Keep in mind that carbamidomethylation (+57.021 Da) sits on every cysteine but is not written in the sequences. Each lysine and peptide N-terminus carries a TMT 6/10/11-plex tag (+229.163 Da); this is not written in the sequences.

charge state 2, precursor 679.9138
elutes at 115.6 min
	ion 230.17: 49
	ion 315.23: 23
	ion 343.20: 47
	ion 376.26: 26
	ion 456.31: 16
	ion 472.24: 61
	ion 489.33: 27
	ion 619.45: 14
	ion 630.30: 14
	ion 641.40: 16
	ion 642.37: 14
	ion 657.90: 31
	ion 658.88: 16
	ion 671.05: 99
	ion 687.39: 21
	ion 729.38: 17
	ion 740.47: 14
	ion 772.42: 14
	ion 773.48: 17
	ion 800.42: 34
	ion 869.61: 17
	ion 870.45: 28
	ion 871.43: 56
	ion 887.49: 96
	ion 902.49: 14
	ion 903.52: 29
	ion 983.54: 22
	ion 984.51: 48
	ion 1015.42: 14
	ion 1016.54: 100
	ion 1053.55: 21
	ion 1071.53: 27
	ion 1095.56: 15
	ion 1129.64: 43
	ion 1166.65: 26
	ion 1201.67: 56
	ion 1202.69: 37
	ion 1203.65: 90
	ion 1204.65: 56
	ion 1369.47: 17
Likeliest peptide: LEGTGLALSLR
Confidence in the match: very high, 99%
Other candidates: nothing close
Formula: C57[13C]4H108N15[15N]O18; Monoisotopic mass: 1357.8132 Da; Precursor mass error: -0.1 ppm; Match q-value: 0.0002; Protein match: Laminin subunit gamma-3 (LAMC3, Q9Y6N6); Order not fixed by the main ion series: G3-T4, L10-R11
Peak assignments: y7 (729.38), y9 (887.49), y10 (1016.54), b1 (343.20), b2 (472.24), b4 (630.30), b5 (687.39), b6 (800.42), b7 (871.43), b8 (984.51), b9 (1071.53), y9-NH3 (870.45), b9-H2O (1053.55), b10-H2O (1166.65), a1 (315.23), a6 (772.42), precursor-H2O^2 (671.05)

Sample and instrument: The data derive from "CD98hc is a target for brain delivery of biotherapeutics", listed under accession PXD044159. The sample analysed here came from Homo sapiens. The peptides result from digestion with trypsin. MS instrument: Orbitrap Fusion | fragmentation: CID. The fragment scans are low resolution (about ±0.5 m/z).